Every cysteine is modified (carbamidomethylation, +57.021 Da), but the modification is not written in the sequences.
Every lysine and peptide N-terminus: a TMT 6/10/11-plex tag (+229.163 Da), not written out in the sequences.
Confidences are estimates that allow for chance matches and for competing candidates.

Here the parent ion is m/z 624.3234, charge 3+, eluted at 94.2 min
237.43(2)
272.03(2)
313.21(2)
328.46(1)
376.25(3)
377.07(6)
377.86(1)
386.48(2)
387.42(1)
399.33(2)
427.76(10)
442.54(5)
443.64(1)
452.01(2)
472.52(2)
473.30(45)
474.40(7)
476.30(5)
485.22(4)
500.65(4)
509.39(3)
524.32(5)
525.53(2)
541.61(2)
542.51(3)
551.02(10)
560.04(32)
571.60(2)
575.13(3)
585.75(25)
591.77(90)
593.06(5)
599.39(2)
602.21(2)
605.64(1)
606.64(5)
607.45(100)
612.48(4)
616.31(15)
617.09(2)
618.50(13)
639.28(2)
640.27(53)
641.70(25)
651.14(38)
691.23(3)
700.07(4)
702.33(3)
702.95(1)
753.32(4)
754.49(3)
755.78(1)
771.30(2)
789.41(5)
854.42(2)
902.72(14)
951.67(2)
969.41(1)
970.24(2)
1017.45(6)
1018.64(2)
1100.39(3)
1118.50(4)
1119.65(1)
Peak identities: y1 +K = 376.25, y2 +P = 473.30, y3 +S(ph) = 640.27, y4 +I = 753.32, y5 +T = 854.42, y5++ = 427.76, y6 +D = 969.41, y6++ = 485.22, y8++ +SL = 585.75, b5 = 702.33, b6 +S = 789.41, b8 +LD = 1017.45, b8++ = 509.39, b9 +T = 1118.50, b9++ = 560.04, b10++ +I = 616.31, b9-H2O++ = 551.02, b10-H2O++ = 607.45, b11-H3PO4++ = 651.14, prec-H3PO4+++ = 591.77, prec-H2O+++ = 618.50, y2 isotope = 474.40, b8 isotope = 1018.64, b9 isotope = 1119.65
Putative peptide: GSAQESLDTIS(ph)PK, probability 99%
Mods: phosphorylation on S11
Elemental formula: C71[13C]8H134N17[15N]2O30P
Theoretical neutral mass: 1869.9491 Da
Explained intensity: 77%
Backbone bonds with an ion: 8 of 12
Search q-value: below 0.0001
Species: Mus musculus
Measured neutral mass: 1869.948 Da
Order not fixed by the main ion series: G1-E5

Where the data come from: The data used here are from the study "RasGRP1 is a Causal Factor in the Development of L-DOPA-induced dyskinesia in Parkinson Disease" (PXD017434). This one is from Mus musculus. Experimental condition: material: striatum; treatment: L-DOPA; extract: phosphopeptide enrichment (Fe-NTA). For digestion, trypsin was used. The peptide ions were fragmented by CID; the mass spectrometer was Orbitrap Fusion. Low-resolution MS/MS; allow 0.5 m/z on fragment masses.